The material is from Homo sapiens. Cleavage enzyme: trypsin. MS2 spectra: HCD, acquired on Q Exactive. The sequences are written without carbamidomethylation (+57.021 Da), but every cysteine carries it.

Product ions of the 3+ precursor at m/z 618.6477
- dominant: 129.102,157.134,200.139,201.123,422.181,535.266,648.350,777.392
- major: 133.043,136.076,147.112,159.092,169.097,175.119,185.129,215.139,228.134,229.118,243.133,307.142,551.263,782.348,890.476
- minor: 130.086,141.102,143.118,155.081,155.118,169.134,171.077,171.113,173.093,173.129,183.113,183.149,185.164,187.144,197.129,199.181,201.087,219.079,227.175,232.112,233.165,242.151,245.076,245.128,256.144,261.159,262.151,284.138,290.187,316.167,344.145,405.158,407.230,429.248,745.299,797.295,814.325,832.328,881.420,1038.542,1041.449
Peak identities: 129.102 is y1-H2O | 130.086 is y1-NH3 | 133.043 is Imm-C(cam) | 147.112 is y1 | 157.134 is a2 | 185.129 is b2 | 307.142 is y2 | 551.263 is y4 | 782.348 is y7 | 881.420 is y8 | 1041.449 is y9
Top candidate: ALTPAFLVCVGSSPFCK
Certainty: high
Formula: C84H132N20O23S2
Calculated monoisotopic mass: 1852.9216 Da
Bond coverage: 7 of 16
Species: Homo sapiens
Neutral mass: 1852.921 Da
Residues the ladder does not order: A1-L2, T3-V8, G11-S13, P14-F15